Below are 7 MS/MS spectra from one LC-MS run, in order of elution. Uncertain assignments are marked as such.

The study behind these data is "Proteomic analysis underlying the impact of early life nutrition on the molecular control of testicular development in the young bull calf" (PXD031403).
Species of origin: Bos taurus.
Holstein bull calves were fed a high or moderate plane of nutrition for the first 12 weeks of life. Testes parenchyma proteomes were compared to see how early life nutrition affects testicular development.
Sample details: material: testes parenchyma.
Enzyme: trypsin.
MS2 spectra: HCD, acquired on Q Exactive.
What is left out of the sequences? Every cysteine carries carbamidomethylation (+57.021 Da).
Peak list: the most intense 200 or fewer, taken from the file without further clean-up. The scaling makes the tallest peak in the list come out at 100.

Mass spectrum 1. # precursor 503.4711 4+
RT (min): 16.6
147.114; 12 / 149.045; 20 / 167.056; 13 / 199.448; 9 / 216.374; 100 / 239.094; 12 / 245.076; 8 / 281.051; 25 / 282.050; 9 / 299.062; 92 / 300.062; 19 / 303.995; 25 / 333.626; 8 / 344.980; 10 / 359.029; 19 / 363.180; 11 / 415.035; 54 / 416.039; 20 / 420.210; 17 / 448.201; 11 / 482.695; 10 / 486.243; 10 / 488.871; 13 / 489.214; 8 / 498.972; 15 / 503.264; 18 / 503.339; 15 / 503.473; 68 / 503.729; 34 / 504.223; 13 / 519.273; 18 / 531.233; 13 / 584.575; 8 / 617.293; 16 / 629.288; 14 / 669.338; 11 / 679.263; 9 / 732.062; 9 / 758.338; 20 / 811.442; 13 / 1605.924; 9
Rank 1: DRVEEEHEDESHVGSEK (prob. 90%)
Bond coverage: 6 of 16
Neutral mass: 2009.855 Da
Assignments:
ion	m/z
y1	147.114
y7-H2O²⁺	363.180
y4	420.210
b7²⁺	448.201
precursor-H2O⁴⁺	498.972
precursor⁴⁺	503.473
y5	519.273
b13³⁺	531.233
b5	629.288
b6	758.338

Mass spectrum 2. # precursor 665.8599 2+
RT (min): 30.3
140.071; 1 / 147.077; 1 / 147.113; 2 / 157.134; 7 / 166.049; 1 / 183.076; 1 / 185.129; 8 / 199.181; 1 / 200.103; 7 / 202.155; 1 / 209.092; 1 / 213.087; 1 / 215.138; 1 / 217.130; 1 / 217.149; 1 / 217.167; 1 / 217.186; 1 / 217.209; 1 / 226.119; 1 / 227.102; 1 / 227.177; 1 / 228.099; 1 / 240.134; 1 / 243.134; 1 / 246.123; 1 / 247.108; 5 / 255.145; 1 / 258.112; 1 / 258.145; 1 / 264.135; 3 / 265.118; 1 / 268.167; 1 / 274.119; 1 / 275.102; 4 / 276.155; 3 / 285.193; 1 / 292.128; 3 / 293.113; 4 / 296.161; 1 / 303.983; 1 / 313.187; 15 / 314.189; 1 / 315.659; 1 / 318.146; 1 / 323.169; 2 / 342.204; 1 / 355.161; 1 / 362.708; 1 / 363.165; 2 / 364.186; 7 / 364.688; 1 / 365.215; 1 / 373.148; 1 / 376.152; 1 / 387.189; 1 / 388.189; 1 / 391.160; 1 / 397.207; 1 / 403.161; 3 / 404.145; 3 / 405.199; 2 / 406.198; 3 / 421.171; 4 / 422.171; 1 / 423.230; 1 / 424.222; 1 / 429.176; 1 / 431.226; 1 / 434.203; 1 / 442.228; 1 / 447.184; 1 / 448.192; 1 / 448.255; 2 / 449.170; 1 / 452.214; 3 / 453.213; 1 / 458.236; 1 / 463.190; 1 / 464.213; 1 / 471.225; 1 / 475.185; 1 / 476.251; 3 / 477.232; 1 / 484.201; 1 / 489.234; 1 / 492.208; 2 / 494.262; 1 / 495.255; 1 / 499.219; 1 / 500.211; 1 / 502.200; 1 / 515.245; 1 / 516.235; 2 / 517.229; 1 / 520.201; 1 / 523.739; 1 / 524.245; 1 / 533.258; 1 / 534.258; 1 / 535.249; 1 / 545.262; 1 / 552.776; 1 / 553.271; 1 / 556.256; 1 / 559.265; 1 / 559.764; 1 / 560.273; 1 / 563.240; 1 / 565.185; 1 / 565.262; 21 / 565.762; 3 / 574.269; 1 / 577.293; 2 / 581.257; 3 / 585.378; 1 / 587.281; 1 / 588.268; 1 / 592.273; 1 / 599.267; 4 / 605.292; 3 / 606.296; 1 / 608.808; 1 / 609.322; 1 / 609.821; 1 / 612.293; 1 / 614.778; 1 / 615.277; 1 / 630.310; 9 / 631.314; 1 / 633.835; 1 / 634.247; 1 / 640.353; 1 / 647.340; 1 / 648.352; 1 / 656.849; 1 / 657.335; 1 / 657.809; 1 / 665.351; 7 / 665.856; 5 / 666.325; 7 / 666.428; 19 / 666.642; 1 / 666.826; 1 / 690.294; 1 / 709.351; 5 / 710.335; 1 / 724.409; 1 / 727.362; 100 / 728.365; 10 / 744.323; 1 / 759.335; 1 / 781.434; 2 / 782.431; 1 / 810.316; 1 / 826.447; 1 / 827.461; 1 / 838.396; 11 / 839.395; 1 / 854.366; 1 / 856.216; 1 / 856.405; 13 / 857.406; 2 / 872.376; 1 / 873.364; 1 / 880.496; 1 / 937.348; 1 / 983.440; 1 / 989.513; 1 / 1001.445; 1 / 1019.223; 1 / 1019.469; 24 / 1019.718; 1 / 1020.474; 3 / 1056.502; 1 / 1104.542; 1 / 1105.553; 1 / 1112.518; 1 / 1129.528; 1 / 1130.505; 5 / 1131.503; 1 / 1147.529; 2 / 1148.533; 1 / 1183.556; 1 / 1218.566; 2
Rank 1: ILDYSVHAERK (prob. 60%); else YQALKIHAEEK as its M+1 isotope (prob. 15%)
Neutral mass: 1329.705 Da
Assignments under the best match:
ion	m/z
y1	147.113
a2	199.181
b2	227.177
b3	342.204
y8²⁺	495.255
y9²⁺	552.776
y10²⁺	609.322
y10²⁺+i	609.821
y5	640.353
precursor-H2O²⁺	656.849
precursor-NH3²⁺	657.335
precursor²⁺	665.856
y7	826.447
y8	989.513
y9	1104.542
y9+i	1105.553
Another precursor seems to contribute: LAQYEPPQEEK [z=2] - b2 185.129, y2 276.155, b3 313.187, y3 405.199, b4 476.251, y4 533.258, b5 605.292, y5 630.310, y6 727.362, y7 856.405, y8 1019.469, b9 1056.502, y9 1147.529, y10 1218.566

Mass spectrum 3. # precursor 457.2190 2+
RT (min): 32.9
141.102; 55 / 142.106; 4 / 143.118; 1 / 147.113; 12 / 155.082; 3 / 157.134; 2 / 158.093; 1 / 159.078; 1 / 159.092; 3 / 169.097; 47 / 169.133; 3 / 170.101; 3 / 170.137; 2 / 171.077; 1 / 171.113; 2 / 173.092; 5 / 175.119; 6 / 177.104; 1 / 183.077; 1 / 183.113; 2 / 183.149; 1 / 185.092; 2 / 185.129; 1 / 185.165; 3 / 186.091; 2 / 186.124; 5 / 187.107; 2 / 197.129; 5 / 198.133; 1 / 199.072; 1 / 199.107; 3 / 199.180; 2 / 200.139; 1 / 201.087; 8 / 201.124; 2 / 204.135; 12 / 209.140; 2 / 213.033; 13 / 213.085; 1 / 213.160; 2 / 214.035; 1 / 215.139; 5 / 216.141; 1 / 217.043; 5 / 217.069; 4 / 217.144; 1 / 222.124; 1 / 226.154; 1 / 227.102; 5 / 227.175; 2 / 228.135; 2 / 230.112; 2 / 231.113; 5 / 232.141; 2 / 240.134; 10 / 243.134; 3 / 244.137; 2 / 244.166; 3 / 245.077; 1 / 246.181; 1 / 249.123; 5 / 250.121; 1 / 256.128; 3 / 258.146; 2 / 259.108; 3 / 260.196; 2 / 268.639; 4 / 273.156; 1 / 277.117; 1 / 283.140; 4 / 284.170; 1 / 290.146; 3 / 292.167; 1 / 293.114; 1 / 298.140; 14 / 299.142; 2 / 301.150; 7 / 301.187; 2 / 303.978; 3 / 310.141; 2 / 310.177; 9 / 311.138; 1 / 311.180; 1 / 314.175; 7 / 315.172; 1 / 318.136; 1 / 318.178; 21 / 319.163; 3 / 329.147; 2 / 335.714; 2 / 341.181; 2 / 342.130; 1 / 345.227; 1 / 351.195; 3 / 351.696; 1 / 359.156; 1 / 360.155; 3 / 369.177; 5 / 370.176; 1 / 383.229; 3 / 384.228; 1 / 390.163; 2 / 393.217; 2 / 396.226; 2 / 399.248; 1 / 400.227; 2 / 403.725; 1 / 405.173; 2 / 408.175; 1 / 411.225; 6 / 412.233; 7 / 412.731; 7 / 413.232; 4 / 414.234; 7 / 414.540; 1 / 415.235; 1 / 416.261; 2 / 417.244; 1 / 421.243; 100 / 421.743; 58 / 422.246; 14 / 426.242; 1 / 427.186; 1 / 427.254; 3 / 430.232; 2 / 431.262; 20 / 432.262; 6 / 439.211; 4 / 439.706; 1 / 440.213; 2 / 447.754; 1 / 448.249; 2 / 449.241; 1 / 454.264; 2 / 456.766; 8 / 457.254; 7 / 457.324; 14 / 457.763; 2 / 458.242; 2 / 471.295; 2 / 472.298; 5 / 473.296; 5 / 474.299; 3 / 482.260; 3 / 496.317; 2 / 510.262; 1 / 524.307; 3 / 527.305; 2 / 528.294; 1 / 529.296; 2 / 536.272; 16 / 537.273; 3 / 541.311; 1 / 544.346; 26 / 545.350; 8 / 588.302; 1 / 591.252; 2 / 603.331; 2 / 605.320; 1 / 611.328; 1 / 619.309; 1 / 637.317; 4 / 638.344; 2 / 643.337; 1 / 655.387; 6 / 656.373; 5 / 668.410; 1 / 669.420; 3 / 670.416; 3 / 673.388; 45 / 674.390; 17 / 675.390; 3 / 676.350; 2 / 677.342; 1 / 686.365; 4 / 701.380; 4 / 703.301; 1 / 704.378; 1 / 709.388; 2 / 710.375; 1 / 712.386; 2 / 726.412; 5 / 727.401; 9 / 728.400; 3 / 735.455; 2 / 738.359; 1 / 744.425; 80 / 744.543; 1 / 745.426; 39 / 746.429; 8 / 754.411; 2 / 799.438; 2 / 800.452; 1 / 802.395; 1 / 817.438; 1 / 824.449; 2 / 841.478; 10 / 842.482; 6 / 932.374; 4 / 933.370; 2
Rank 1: EFTPEYK (prob. 90%)
Bond coverage: 4 of 6
Neutral mass: 912.423 Da
Assignments:
ion	m/z
y1	147.113
a2	249.123
b2-H2O	259.108
y4²⁺	268.639
b2	277.117
y2-H2O	292.167
y2	310.177
y2+i	311.180
y5²⁺	319.163
b3-H2O	360.155
y4	536.272
y4+i	537.273
y5-H2O	619.309
y5	637.317
Another precursor seems to contribute: APAEILNGK [z=2] - b2 169.097, y2 204.135, b3 240.134, y3 318.178, b4 369.177, y4 431.262, b5 482.260, y5 544.346, y6 673.388, b7 709.388, y7 744.425, y8 841.478

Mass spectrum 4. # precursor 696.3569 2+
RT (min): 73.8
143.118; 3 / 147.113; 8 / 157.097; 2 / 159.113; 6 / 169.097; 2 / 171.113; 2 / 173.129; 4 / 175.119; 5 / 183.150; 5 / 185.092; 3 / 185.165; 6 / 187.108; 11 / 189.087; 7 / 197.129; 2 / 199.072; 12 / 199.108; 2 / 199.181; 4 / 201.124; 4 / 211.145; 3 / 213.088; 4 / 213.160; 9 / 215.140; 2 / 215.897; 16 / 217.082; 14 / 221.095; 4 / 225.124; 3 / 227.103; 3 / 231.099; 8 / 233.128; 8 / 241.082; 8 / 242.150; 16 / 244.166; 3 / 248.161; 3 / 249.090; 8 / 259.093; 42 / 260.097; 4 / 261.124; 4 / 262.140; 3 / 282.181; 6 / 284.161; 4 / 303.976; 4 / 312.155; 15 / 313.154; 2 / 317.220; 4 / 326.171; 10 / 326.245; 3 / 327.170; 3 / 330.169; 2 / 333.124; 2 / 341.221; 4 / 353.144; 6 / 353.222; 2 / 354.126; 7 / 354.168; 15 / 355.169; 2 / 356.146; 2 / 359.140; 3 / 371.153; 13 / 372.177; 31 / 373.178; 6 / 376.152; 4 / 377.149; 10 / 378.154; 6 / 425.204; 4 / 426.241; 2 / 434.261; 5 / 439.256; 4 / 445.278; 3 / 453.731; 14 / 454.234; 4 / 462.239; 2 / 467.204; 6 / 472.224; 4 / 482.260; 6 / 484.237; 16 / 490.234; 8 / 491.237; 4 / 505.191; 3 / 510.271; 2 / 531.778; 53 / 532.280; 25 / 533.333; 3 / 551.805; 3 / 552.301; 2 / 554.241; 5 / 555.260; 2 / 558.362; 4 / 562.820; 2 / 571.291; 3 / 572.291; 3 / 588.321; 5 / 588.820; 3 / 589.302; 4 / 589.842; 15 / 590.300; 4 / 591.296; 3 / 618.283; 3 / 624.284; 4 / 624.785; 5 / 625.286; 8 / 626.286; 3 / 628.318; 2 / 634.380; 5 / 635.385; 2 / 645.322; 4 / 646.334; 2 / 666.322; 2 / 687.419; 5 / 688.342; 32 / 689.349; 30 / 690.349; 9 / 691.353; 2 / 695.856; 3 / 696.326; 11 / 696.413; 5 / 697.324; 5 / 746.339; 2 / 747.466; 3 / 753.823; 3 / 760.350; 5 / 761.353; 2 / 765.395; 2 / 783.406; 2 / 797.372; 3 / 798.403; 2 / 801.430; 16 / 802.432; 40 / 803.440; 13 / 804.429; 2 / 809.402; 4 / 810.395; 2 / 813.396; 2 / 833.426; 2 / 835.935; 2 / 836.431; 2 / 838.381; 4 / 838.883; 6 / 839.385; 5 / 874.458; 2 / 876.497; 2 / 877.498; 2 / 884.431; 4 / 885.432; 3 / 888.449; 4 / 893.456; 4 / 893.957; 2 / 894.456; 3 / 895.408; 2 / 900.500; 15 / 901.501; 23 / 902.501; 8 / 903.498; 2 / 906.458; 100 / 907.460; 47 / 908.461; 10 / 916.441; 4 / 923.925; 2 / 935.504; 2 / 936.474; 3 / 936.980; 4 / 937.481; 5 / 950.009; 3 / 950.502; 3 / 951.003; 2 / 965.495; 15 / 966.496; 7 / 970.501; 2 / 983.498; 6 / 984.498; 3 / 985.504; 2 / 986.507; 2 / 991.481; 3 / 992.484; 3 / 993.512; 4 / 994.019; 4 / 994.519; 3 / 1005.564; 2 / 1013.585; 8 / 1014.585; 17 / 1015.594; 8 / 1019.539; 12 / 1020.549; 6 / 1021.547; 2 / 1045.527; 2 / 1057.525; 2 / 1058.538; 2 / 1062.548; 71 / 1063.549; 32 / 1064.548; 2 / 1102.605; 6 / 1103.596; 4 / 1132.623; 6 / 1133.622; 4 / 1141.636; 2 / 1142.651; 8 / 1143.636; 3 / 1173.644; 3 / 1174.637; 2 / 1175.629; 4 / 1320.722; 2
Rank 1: DTLPYDELQGLK (prob. 99%)
Bond coverage: 8 of 11
Neutral mass: 1390.699 Da
Assignments:
ion	m/z
y1	147.113
a2	189.087
b2-H2O	199.072
b2	217.082
b3-H2O	312.155
y3	317.220
b3	330.169
internal-PYD	376.152
y4	445.278
internal-PYDE	505.191
y9²⁺	531.778
y9²⁺+i	532.280
y5	558.362
y10²⁺	588.321
y10²⁺+i	588.820
internal-PYDELQ	746.339
y7	802.432
y7+i	803.440
y8	965.495
y8+i	966.496
y9-NH3	1045.527
y9	1062.548
y9+i	1063.549
y9+2i	1064.548
y10	1175.629

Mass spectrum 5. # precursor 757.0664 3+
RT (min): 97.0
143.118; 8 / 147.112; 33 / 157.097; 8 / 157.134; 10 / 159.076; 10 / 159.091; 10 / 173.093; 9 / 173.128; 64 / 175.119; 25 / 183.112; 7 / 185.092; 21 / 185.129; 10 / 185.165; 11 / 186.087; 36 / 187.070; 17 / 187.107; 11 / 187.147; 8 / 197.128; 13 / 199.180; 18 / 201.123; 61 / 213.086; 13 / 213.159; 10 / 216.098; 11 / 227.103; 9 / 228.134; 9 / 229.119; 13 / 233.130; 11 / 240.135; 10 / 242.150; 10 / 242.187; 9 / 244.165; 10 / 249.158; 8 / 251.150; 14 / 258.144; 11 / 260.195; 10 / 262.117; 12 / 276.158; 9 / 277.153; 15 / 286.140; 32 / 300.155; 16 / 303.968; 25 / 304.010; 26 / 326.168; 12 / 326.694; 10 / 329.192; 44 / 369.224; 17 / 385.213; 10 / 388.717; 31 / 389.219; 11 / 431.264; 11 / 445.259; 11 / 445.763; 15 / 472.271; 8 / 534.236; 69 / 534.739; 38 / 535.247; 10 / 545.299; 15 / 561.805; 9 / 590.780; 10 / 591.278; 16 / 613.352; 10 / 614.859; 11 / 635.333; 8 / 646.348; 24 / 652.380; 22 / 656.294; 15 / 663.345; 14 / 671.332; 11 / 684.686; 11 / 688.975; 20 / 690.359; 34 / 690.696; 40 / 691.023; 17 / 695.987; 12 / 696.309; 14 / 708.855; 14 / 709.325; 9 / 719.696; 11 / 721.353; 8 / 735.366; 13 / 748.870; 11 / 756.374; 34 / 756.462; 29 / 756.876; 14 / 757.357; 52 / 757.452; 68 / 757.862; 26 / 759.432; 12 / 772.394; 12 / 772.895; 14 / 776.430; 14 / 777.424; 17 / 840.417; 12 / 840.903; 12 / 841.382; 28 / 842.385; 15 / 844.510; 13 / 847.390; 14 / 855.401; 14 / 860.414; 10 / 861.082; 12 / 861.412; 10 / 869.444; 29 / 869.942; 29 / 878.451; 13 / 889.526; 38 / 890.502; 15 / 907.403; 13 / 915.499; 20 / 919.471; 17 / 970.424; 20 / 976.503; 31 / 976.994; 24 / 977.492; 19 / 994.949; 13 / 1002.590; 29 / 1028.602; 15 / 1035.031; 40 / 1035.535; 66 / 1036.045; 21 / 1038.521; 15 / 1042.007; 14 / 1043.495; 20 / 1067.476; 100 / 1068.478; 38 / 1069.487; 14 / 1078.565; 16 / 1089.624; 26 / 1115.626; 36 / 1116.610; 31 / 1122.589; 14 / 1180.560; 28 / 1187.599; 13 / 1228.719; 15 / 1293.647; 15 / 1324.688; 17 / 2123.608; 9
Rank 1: ISPDTVLHLILPEGQGGHEEK (prob. 99%)
Bond coverage: 11 of 20
Neutral mass: 2268.177 Da
Assignments:
ion	m/z
y1	147.112
a2	173.128
b2-H2O	183.112
b2	201.123
y2-H2O	258.144
y2	276.158
y10²⁺	534.236
y10²⁺+i	534.739
y11²⁺	590.780
y6	656.294
internal-PDTVLH	663.345
y19³⁺	690.359
y19³⁺+i	690.696
y14²⁺	772.394
y14²⁺+i	772.895
y8	841.382
y8+i	842.385
y9	970.424
y19²⁺	1035.031
y19²⁺+i	1035.535
y19²⁺+2i	1036.045
y10	1067.476
y10+i	1068.478
y10+2i	1069.487
y20²⁺	1078.565
b10	1089.624
y11	1180.560
y12	1293.647

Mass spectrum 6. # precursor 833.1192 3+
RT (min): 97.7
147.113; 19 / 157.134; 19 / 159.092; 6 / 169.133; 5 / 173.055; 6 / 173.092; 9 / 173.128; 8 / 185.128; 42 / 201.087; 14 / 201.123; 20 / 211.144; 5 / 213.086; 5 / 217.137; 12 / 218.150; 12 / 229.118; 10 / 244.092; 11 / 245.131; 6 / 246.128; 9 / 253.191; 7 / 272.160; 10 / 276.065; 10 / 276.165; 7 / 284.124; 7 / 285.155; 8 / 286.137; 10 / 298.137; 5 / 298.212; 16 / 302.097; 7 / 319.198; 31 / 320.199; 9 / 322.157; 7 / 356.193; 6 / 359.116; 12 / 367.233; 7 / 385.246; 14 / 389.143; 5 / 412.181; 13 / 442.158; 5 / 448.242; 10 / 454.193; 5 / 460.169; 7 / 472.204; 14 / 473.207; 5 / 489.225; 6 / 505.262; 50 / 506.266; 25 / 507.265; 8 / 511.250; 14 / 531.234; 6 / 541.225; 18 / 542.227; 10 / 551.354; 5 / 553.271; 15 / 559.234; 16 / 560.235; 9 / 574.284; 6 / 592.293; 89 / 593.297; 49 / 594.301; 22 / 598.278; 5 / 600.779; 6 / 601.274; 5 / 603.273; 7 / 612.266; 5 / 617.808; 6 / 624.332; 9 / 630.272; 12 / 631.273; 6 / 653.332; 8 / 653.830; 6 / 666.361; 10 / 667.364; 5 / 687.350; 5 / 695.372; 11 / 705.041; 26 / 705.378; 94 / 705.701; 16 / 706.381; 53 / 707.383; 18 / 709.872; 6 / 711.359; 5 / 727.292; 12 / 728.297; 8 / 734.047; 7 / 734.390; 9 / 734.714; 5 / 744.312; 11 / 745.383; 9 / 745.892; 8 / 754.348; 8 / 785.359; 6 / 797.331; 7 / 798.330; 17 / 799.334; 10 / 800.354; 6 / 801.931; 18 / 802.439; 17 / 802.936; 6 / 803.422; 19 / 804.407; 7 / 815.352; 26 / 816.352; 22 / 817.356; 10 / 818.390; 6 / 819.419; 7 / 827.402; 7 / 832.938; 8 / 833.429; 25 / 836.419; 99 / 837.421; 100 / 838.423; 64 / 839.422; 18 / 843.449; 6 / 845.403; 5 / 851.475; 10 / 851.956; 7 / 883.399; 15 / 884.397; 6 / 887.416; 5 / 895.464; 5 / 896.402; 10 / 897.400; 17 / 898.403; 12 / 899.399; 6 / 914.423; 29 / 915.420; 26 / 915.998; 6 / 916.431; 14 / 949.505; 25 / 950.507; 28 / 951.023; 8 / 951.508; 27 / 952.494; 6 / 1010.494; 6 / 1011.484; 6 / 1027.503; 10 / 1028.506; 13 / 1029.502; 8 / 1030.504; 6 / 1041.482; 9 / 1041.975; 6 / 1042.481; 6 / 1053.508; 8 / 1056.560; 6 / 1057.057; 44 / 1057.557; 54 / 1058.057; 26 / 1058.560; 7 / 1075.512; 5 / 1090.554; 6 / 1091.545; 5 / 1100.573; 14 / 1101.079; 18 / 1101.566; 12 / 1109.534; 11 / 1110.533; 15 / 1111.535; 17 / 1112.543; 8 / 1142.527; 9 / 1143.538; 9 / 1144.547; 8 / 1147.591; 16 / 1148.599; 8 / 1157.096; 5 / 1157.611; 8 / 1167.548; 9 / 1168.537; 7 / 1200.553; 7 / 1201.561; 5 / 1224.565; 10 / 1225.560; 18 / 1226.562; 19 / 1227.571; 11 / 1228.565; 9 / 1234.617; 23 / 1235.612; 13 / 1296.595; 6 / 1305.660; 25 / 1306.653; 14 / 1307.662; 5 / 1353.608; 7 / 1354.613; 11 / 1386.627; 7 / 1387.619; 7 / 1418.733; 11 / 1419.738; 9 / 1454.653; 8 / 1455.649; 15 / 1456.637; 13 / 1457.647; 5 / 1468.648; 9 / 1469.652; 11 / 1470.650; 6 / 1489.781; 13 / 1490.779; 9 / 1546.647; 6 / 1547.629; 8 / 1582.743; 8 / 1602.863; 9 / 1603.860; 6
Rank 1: LALSPDAQVLALASGSSIHLYNTR (prob. 99%)
Bond coverage: 16 of 23
Neutral mass: 2496.336 Da
Assignments:
ion	m/z
a2	157.134
b2	185.128
internal-ALS	272.160
y2	276.165
internal-PDA	284.124
b3	298.212
b4-H2O	367.233
b4	385.246
internal-PDAQ	412.181
internal-PDAQV	511.250
y4	553.271
y11²⁺	617.808
internal-PDAQVL	624.332
y12²⁺	653.332
y12²⁺+i	653.830
y5	666.361
y5+i	667.364
y13²⁺	709.872
y21³⁺	734.047
y14²⁺	745.383
y15²⁺	801.931
y15²⁺+i	802.439
y15²⁺+2i	802.936
y6	803.422
y16²⁺	851.475
y18²⁺	951.023
y20²⁺	1057.057
y20²⁺+i	1057.557
y20²⁺+2i	1058.057
y20²⁺+3i	1058.560
y9	1090.554
y21²⁺	1100.573
y21²⁺+i	1101.079
y10	1147.591
y10+i	1148.599
y22²⁺	1157.096
y11	1234.617
y11+i	1235.612
y12	1305.660
y12+i	1306.653
y12+2i	1307.662
y13	1418.733
y13+i	1419.738
y14	1489.781
y14+i	1490.779
y15	1602.863
y15+i	1603.860
Another precursor seems to contribute: AEGSDVANAVLDGADCIMLSGETAK [z=3] - y1 147.113, b2 201.087, y2 218.150, y3 319.198, y4 448.242, b5 460.169, y5 505.262, b6 559.234, y6 592.293, b7 630.272, y7 705.378, b8 744.312, b9 815.352, y8 836.419, b10 914.423, y9 949.505, b11 1027.503, y10 1109.534, b12 1142.527, y11 1224.565

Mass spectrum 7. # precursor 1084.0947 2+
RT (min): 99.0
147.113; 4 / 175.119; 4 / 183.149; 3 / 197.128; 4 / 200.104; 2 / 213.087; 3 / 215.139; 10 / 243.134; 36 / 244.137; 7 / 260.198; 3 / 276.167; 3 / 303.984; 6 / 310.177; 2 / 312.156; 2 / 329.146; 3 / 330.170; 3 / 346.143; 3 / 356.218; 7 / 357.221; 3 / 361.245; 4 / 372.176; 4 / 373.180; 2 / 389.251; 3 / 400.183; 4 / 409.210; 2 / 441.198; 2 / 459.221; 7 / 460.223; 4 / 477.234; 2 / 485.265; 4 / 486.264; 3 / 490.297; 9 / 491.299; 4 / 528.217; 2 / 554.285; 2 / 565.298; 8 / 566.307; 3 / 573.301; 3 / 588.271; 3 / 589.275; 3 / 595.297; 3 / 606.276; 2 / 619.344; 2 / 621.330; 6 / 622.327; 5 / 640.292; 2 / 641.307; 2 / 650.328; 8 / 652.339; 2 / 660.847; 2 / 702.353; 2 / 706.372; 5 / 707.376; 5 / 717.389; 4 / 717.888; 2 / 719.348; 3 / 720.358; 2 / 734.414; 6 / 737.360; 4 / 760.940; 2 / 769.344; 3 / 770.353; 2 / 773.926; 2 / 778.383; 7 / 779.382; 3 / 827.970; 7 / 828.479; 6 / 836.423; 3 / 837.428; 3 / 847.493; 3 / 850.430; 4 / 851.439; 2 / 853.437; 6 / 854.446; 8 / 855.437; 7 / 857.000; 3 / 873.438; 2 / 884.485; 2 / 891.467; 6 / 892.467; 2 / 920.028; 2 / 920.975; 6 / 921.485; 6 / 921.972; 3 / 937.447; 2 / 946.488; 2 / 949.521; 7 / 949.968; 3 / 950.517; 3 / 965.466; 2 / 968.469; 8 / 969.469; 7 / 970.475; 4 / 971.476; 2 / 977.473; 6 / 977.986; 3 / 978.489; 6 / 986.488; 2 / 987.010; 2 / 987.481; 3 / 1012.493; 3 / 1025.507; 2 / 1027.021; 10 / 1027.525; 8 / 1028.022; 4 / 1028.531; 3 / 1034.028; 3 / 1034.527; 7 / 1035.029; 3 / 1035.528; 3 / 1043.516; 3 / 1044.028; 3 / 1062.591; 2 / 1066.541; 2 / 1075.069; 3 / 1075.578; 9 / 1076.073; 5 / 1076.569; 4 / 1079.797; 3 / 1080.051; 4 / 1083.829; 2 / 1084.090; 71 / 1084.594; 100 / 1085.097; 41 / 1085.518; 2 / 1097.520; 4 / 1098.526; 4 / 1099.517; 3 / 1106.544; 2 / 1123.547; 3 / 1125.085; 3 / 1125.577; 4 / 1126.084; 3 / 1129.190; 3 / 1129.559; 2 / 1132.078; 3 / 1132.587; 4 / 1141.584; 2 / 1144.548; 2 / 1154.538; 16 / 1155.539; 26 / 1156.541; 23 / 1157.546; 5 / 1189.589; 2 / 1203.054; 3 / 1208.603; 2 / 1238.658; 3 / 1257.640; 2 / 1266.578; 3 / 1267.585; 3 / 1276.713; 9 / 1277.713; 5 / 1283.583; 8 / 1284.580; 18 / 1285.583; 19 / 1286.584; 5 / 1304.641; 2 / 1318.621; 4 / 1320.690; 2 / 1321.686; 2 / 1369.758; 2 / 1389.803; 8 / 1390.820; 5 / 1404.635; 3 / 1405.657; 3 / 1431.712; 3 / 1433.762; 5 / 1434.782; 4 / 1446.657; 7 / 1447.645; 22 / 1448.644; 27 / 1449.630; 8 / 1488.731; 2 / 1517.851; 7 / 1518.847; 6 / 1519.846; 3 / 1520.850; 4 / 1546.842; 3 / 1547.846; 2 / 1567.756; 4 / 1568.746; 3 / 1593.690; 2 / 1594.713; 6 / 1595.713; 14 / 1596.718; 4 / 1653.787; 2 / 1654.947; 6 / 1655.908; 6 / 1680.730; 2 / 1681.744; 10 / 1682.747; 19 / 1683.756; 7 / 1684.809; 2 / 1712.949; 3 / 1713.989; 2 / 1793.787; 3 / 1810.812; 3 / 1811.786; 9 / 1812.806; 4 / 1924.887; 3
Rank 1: AQEALHQLSQTLILMETIK (prob. 99%)
Bond coverage: 15 of 18
Neutral mass: 2166.175 Da
Assignments:
ion	m/z
y1	147.113
b2	200.104
y2	260.198
b3	329.146
y3	361.245
b4	400.183
b11-H2O²⁺	595.297
y5	621.330
a6	622.327
b6	650.328
b12-NH3²⁺	652.339
b12²⁺	660.847
b13²⁺	717.389
b13²⁺+i	717.888
y6	734.414
b14²⁺	773.926
b7	778.383
b7+i	779.382
y14²⁺	827.970
y7	847.493
b8	891.467
b8+i	892.467
y16²⁺	920.028
b9	978.489
precursor-H2O²⁺	1075.069
precursor-NH3²⁺	1075.578
precursor-NH3²⁺+i	1076.073
precursor-NH3²⁺+2i	1076.569
precursor²⁺	1084.090
precursor²⁺+i	1084.594
precursor²⁺+2i	1085.097
b10	1106.544
b11-H2O	1189.589
y11	1276.713
y11+i	1277.713
b12	1320.690
b12+i	1321.686
y12	1389.803
b13	1433.762
y13	1517.851
y13+i	1518.847
y13+2i	1519.846
y13+3i	1520.850
b14	1546.842
b14+i	1547.846
y14	1654.947
Another precursor seems to contribute: IEIESFYEGEDFSETLTR [z=2] - y1 175.119, b2 243.134, y2 276.167, b3 356.218, y3 389.251, y4 490.297, y5 619.344, y6 706.372, y7 853.437, y8 968.469, y10 1154.538, y11 1283.583, y14 1680.730